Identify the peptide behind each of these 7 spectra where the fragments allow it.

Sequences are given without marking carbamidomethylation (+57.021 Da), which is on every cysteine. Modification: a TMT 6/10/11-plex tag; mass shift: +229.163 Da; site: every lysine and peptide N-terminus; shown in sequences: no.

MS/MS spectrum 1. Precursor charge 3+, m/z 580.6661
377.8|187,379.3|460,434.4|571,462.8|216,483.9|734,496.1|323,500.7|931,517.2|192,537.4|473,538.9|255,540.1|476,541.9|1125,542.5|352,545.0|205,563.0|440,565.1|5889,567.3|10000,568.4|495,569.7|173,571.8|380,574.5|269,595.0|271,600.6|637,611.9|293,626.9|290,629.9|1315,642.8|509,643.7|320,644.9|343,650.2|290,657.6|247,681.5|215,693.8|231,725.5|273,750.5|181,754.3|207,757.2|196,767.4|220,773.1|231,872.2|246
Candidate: WPQLIVQQNLDR via the M+1 peak (high)
Explained intensity: 1% | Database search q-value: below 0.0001
Ions assigned: y4 (517.2), b4 (754.3)

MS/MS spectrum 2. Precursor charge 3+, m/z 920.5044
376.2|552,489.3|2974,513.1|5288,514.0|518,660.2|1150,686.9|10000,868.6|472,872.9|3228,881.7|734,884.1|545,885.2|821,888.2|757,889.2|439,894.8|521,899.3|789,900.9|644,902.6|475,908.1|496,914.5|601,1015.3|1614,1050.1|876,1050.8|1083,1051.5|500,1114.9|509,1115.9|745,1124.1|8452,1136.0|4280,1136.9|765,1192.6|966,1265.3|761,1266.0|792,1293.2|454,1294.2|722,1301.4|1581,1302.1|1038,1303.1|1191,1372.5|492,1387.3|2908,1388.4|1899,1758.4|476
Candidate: PADFPQWNSDKPSLNDIK (high)
Explained intensity: 75% | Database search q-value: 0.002
Ions assigned: y1 (376.2), y2 (489.3), y7 (1015.3), y8 (1372.5), y8 2+ (686.9), y14 2+ (1050.8), y15 2+ (1124.1), b3 (513.1), b4 (660.2), b6 (885.2), b10 (1387.3), b11 2+ (872.9), b16 2+ (1136.0), b17 2+ (1192.6), y15-H2O 2+ (1114.9), parent-H2O 3+ (914.5), b3 isotope (514.0), b10 isotope (1388.4)

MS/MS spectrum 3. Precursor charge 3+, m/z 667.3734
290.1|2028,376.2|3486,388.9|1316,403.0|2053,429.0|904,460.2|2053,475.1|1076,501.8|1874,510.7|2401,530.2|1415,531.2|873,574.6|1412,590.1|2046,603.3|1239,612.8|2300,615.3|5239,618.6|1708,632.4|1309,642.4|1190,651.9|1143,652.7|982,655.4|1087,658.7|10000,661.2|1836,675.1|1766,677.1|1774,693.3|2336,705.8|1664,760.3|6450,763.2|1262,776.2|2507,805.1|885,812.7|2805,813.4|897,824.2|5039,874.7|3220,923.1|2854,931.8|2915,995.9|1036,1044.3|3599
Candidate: TNGLPVQN(+0.98)GIDADVK (high)
Explained intensity: 30% | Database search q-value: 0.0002
Ions assigned: y1 (376.2), y2 (475.1), y3 (590.1), y4 (661.2), y5 (776.2), y5 2+ (388.9), y11 2+ (693.3), b4 (615.3), b10 2+ (612.8), b12 2+ (705.8), b13 2+ (763.2), b14 2+ (812.7)

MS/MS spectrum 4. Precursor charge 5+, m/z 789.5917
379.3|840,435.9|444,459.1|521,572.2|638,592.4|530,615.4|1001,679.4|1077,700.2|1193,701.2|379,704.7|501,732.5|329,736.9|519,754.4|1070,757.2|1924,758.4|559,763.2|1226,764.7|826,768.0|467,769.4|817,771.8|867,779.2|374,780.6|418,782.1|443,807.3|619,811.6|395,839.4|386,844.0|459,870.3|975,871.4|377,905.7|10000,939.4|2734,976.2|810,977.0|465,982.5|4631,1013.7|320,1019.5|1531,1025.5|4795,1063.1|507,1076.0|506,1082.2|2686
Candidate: DNIQGLEETPSWEHILFTCCHNQHLALPPTR via the M+1 peak (moderate)
Ions assigned: y22 3+ (905.7), y23 3+ (939.4), y25 3+ (1025.5), b2 (459.1), b3 (572.2), b4 (700.2), b5 (757.2), b5 2+ (379.3), b6 (870.3), b9 2+ (615.4), b4 isotope (701.2), b6 isotope (871.4)

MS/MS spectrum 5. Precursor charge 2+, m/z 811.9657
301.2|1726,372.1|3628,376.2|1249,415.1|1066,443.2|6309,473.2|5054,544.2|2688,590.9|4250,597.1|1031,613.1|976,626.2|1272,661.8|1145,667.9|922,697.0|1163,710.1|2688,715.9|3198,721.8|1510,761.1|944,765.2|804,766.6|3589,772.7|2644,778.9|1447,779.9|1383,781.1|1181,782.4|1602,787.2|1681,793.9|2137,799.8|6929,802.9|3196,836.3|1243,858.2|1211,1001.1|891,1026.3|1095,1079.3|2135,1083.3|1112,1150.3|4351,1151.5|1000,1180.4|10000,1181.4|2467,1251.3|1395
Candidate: AAAPGPAAGGEAPK (very high)
Explained intensity: 65% | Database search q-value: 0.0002
Ions assigned: y1 (376.2), y2 (473.2), y3 (544.2), y6 (787.2), y7 (858.2), y9 (1026.3), y10 (1083.3), y11 (1180.4), y11 2+ (590.9), y12 (1251.3), y12 2+ (626.2), y13 2+ (661.8), b1 (301.2), b2 (372.1), b3 (443.2), b5 (597.1), b7 (765.2), b8 (836.3), b11 (1079.3), b12 (1150.3), a3 (415.1), parent-H2O 2+ (802.9), b12 isotope (1151.5), y11 isotope (1181.4)

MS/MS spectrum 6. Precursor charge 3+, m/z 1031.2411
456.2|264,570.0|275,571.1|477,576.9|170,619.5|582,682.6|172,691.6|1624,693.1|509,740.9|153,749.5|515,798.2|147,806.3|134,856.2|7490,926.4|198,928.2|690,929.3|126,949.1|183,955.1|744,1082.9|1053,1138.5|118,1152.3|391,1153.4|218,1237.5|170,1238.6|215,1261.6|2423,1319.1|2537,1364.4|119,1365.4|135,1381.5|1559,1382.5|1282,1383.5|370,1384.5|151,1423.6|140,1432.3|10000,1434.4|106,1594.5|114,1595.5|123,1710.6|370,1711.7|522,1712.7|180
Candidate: NLISPDLGVVFLNVPENLKDPEPN (high)
Explained intensity: 83% | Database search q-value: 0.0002
Ions assigned: y4 (456.2), y5 (571.1), y6 (928.2), y10 (1381.5), y10 2+ (691.6), b12 2+ (749.5), b14 (1710.6), b14 2+ (856.2), b18 2+ (1082.9), b20 2+ (1319.1), b22 2+ (1432.3), y21 2+ or b19 2+ (1261.6), y6 isotope (929.3), y10 isotope (1382.5)

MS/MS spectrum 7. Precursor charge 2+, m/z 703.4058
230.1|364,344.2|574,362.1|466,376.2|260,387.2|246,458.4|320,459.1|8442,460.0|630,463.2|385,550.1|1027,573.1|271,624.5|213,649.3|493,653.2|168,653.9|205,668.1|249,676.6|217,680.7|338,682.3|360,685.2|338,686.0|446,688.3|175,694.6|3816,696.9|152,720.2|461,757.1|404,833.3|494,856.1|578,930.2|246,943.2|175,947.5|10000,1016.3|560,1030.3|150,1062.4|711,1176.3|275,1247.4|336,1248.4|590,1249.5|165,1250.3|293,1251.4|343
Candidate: NN(+0.98)NLAVSSK (high); NNN(+0.98)LAVSSK (very low)
The doubt is over which residue is modified.
Explained intensity: 82% | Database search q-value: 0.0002
Ions assigned for the first candidate: y1 (376.2), y2 (463.2), y3 (550.1), y4 (649.3), y5 (720.2), y6 (833.3), y7 (947.5), y8 (1062.4), b1 (344.2), b2 (459.1), b3 (573.1), b5 (757.1), b6 (856.1), b7 (943.2), b8 (1030.3), y7-NH3 (930.2), b4-H2O (668.1), parent-H2O 2+ (694.6), b2 isotope (460.0)

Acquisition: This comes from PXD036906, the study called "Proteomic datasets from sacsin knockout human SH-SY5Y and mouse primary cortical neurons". Species sampled: Mus musculus. For digestion, trypsin was used. Fragmentation type: CID. Expect fragment mass errors of up to 0.5 m/z.